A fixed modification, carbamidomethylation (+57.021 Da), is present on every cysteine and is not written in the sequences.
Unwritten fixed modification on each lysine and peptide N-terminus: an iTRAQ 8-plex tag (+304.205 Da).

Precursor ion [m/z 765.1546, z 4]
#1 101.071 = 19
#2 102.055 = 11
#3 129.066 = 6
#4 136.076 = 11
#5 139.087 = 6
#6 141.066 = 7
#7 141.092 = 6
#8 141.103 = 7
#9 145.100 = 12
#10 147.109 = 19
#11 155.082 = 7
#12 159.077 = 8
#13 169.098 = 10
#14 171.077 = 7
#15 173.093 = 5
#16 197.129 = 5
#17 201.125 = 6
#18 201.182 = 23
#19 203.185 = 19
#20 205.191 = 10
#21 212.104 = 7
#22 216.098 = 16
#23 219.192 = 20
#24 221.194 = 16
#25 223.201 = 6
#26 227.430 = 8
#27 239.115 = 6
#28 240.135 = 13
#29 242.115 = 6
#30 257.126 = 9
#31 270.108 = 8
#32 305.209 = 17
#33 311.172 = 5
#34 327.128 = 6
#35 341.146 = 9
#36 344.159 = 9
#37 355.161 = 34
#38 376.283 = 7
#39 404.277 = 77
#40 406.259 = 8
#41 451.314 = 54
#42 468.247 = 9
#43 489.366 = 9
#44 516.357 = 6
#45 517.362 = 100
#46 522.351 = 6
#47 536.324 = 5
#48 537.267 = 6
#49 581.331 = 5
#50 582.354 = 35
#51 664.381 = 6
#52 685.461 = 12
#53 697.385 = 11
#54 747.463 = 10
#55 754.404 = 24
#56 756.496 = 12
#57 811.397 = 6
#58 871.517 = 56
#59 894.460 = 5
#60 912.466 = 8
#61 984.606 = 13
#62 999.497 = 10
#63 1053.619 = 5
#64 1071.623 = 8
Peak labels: 451.314 y1 +K, 582.354 y2 +M, 697.385 y3 +N[Deamidated], 754.404 y4 +G, 912.466 y6 +GT, 999.497 y7 +S, 404.277 b1 +V, 517.362 b2 +I, 685.461 b4 +PA, 756.496 b5 +A, 871.517 b6 +D, 984.606 b7 +L, 1071.623 b8 +S, 894.460 y6-H2O, 1053.619 b8-H2O, 376.283 a1, 489.366 a2, 129.066 internal AG, 141.066 internal GT-H2O, 141.103 internal PA-CO, 159.077 internal GT, 169.098 internal PA, 216.098 internal ASG, 240.135 internal PAA, 355.161 internal PAAD, 101.071 immonium Q, 102.055 immonium E, 305.209 intact tag
Candidate: VIPAADLSEQISTAGTEASGTGN[Deamidated]MK
Confidence: 98%
Formula: C115[13C]14H217N33[15N]2O47S | Monoisotopic mass: 3056.5797 Da | Mass error: +3.1 ppm | Share of listed intensity explained: 65% | Bond coverage: 13 of 24 | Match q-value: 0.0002 | Order taken from the database: P3-A4, E9-A18, G20-T21

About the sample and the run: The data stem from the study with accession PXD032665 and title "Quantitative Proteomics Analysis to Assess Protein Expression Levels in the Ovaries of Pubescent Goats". Derived from Capra hircus. The sample: strain: Anhui white goat; material: ovary; itraq mix: prepubertal and pubertal ovaries. Digestion protease: trypsin. Spectra were acquired on Q Exactive HF.